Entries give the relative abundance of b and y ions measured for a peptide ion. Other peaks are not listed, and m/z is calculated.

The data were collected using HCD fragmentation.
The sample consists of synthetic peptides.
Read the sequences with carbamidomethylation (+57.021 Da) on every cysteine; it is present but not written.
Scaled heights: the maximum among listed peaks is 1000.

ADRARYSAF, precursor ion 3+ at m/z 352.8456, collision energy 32
166.086   1000 y1,
187.071   78 b2,
237.123   32 y2,
285.659   677 b5++,
343.172   99 b3,
367.191   207 b6++,
410.707   932 b7++,
414.210   34 b4,
435.733   24 y7++,
446.225   78 b8++,
570.311   19 b5,
820.406   195 b7

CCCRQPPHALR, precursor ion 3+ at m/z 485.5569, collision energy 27
175.119   180 y1,
248.653   117 y4++,
288.203   133 y2,
345.706   725 y6++,
359.240   401 y3,
383.133   1000 b5++,
431.659   322 b6++,
496.299   512 y4,
548.715   271 b8++,
567.801   645 y9++,
593.352   896 y5,
637.200   154 b4,
640.776   87 b10++,
647.816   354 y10++,
690.405   357 y6,
765.259   648 b5

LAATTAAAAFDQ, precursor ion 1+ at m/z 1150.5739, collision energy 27
147.076   94 y1,
185.128   36 b2,
256.166   107 b3,
262.103   289 y2,
357.213   177 b4,
409.172   317 y3,
458.261   154 b5,
480.209   218 y4,
529.298   573 b6,
551.246   297 y5,
600.335   896 b7,
622.283   392 y6,
671.372   1000 b8,
693.320   164 y7,
742.409   650 b9,
794.368   80 y8,
889.478   173 b10,
895.416   38 y9,
966.453   32 y10,
1004.505   130 b11,
1037.490   4 y11

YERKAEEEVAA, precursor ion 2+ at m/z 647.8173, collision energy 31
161.092   289 y2,
260.160   78 y3,
453.719   178 b7++,
518.241   1000 b8++,
518.246   1000 y5,
567.775   749 b9++,
603.293   206 b10++,
777.389   227 b6,
906.432   261 b7,
1035.474   710 b8,
1134.543   160 b9

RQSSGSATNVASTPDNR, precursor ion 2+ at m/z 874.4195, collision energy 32
175.119   69 y1,
289.162   1000 y2,
501.242   51 y4,
859.427   51 y8,
889.412   23 b9,
988.481   32 b10,
1059.518   30 b11,
1247.597   93 b13,
1459.677   563 b15,
1573.720   39 b16,
1591.731   27 y16

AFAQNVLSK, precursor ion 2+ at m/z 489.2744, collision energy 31
147.113   191 y1,
219.113   439 b2,
234.145   162 y2,
290.150   59 b3,
344.703   27 y6++,
347.229   138 y3,
380.222   27 y7++,
446.297   54 y4,
453.756   91 y8++,
560.340   188 y5,
688.399   229 y6,
759.436   1000 y7,
906.504   50 y8

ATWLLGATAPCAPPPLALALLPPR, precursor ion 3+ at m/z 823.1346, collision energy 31
175.119   273 y1,
272.172   121 y2,
359.171   142 b3,
369.224   970 y3,
472.255   217 b4,
482.309   351 y4,
579.374   1000 y11++,
585.340   113 b5,
595.393   435 y5,
627.900   937 y12++,
666.430   429 y6,
779.514   333 y7,
850.551   315 y8,
963.635   102 y9,
1060.688   782 y10,
1157.740   818 y11,
1254.793   476 y12